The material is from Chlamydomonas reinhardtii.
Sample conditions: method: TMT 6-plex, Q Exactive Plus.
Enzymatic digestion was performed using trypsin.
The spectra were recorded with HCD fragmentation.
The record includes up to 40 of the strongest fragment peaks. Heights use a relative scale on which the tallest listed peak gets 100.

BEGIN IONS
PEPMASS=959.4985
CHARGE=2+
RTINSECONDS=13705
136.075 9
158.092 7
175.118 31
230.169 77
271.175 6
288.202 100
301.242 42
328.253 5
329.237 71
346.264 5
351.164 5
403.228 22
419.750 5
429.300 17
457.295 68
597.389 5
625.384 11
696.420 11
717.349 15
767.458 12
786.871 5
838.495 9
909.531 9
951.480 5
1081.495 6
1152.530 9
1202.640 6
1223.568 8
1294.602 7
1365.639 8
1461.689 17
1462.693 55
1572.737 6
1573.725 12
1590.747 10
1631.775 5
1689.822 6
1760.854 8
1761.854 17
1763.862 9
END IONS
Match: [TMT6plex]-VQPAAAAAYEAQDDLR, 0.99
Mods: a TMT 6/10/11-plex tag on the N-terminus | Mass error: +1.5 ppm | Backbone bonds with an ion: 11 of 15 | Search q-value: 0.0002 | Taxon: Chlamydomonas reinhardtii | Measured neutral mass: 1916.982 Da | Stretches of unproven order: P3-A4, Y9-E10, A11-D13
Ions assigned: 136.08 is imm(Y) | 158.09 is y1-NH3 | 175.12 is y1 | 230.17 is intact tag | 271.18 is y2-NH3 | 288.20 is y2 | 301.24 is a1 | 329.24 is b1 | 403.23 is y3 | 429.30 is a2 | 457.30 is b2 | 597.39 is a4 | 625.38 is b4 | 696.42 is b5 | 717.35 is y6 | 767.46 is b6 | 786.87 is y15-NH3++ | 838.50 is b7 | 909.53 is b8 | 1461.69 is y14